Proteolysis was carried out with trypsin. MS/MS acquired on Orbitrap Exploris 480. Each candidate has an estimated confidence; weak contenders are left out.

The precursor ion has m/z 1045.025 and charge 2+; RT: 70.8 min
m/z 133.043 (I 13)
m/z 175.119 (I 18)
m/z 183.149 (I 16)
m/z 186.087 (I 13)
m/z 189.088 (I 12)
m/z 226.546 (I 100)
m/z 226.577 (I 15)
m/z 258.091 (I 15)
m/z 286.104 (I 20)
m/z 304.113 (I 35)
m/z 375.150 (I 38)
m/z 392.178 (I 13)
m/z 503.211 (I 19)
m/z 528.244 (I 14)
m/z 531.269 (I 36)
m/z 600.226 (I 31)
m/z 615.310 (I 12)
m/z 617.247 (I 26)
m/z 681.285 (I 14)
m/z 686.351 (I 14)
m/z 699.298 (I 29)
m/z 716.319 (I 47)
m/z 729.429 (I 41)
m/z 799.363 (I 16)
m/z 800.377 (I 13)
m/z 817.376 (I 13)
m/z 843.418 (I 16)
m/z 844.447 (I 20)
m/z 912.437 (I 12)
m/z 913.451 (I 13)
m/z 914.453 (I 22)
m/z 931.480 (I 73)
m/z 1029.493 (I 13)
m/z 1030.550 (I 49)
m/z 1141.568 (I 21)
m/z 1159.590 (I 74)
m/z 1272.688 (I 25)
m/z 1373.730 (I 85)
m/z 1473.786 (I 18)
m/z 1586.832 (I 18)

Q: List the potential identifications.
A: STDAQNVTIEVSDGKGGIANL
Certainty: 0.99
Other possibilities: n/a

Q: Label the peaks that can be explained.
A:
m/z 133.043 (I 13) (?)
m/z 175.119 (I 18) (?)
m/z 183.149 (I 16) (?)
m/z 186.087 (I 13) (internal AN)
m/z 189.088 (I 12) (b(2)+)
m/z 226.546 (I 100) (?)
m/z 226.577 (I 15) (?)
m/z 258.091 (I 15) (?)
m/z 286.104 (I 20) (b(3)-H2O+)
m/z 304.113 (I 35) (b(3)+)
m/z 375.150 (I 38) (b(4)+)
m/z 392.178 (I 13) (?)
m/z 503.211 (I 19) (b(5)+)
m/z 528.244 (I 14) (?)
m/z 531.269 (I 36) (?)
m/z 600.226 (I 31) (b(6)-NH3+)
m/z 615.310 (I 12) (?)
m/z 617.247 (I 26) (b(6)+)
m/z 681.285 (I 14) (?)
m/z 686.351 (I 14) (?)
m/z 699.298 (I 29) (b(7)-NH3+)
m/z 716.319 (I 47) (b(7)+)
m/z 729.429 (I 41) (y(8)+)
m/z 799.363 (I 16) (b(8)-H2O+)
m/z 800.377 (I 13) (?)
m/z 817.376 (I 13) (b(8)+)
m/z 843.418 (I 16) (?)
m/z 844.447 (I 20) (y(9)+)
m/z 912.437 (I 12) (b(9)-H2O+)
m/z 913.451 (I 13) (b(19)-H2O++)
m/z 914.453 (I 22) (y(10)-NH3+)
m/z 931.480 (I 73) (y(10)+)
m/z 1029.493 (I 13) (?)
m/z 1030.550 (I 49) (y(11)+)
m/z 1141.568 (I 21) (y(12)-H2O+)
m/z 1159.590 (I 74) (y(12)+)
m/z 1272.688 (I 25) (y(13)+)
m/z 1373.730 (I 85) (y(14)+)
m/z 1473.786 (I 18) (?)
m/z 1586.832 (I 18) (y(16)+)